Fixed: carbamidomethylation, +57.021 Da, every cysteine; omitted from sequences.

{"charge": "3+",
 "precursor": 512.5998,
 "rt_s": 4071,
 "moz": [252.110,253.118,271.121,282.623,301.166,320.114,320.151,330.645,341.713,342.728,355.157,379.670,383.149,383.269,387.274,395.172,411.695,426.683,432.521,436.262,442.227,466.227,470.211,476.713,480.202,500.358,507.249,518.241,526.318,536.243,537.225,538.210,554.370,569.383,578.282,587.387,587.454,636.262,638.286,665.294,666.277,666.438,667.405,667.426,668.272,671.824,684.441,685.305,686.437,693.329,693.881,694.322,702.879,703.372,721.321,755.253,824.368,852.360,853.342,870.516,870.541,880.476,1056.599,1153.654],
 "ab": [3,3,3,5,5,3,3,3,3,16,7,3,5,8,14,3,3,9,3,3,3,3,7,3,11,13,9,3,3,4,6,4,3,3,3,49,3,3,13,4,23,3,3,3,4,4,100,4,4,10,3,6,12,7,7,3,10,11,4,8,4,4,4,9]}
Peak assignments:
- 252.110: internal GGH
- 342.728: y6++
- 355.157: a4+
- 383.149: b4+
- 387.274: y3+
- 426.683: b7++
- 480.202: b5+
- 500.358: y4+
- 569.383: y5-H2O+
- 587.387: y5+
- 638.286: a6+
- 666.277: b6+
- 667.405: y6-NH3+
- 684.441: y6+
- 693.881: y12-H2O++
- 702.879: y12++
- 824.368: a7+
- 852.360: b7+
- 870.516: y7+
- 1056.599: y8+
- 1153.654: y9+
Suggested sequence: MGGHPWWPSLIVR
ID confidence: 90%
Other contenders: none
Calculated mass: 1534.7867 Da | Error: -6.0 ppm | Share of listed intensity explained: 65% | Cleavages seen: 8 of 12 | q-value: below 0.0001 | Observed mass: 1534.778 Da | Residues the ladder does not order: G2-H4, I11-R13

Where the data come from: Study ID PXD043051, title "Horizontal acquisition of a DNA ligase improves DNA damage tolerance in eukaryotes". Taxonomy: Adineta vaga. The sample: material: whole animal soluble protein extract. Proteins were subjected to digestion with trypsin. Instrument = timsTOF Pro.